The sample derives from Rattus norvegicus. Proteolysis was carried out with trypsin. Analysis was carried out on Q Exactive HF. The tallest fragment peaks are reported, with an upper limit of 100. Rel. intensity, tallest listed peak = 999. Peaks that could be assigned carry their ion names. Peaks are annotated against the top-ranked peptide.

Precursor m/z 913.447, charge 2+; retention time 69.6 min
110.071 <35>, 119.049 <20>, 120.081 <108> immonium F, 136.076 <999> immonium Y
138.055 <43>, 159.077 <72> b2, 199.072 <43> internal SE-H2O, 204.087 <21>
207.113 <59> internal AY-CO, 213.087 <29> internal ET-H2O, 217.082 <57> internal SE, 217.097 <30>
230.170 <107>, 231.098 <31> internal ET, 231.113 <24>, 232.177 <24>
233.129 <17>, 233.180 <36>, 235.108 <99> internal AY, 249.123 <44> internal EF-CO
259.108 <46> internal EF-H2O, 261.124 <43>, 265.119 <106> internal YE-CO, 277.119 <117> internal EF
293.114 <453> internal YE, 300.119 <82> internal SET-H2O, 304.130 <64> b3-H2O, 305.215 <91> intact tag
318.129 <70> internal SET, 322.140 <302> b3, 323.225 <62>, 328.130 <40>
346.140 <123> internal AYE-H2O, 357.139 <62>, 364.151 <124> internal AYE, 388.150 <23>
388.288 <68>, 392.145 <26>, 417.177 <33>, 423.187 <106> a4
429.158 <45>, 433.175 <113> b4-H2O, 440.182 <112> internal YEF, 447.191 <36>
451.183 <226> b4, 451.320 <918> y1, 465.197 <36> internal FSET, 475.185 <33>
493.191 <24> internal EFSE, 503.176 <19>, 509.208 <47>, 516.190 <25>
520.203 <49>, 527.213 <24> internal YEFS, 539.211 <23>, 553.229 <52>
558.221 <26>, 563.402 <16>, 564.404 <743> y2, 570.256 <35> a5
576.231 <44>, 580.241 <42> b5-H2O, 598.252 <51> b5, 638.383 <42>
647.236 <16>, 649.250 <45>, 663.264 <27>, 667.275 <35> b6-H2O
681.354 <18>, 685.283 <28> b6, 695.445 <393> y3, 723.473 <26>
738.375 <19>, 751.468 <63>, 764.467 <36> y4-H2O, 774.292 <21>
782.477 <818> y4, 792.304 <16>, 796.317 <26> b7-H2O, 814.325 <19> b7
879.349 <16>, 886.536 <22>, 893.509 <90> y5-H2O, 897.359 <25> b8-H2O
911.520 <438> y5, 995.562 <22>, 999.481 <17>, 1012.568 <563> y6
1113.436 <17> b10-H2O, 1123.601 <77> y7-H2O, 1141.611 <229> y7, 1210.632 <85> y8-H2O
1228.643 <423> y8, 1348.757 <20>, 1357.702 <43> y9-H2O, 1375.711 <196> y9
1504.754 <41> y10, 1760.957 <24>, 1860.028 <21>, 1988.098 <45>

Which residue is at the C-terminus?
K (lysine).

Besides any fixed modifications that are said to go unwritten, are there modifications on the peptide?
Affirmative: a TMTpro tag on K13.

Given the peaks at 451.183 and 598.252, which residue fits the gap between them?
The match is phenylalanine (F): gap 147.069, residue mass 147.068.

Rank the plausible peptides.
SAYEFSETESMLK[+304.2071] (near certain, 99%)

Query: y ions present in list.
y1, y2, y3, y4, y5, y6, y7, y8, y9 and y10.

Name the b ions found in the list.
b2, b3, b4, b5, b6 and b7.

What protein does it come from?
Leukotriene A-4 hydrolase (Lta4h, P30349), residues 231 to 243.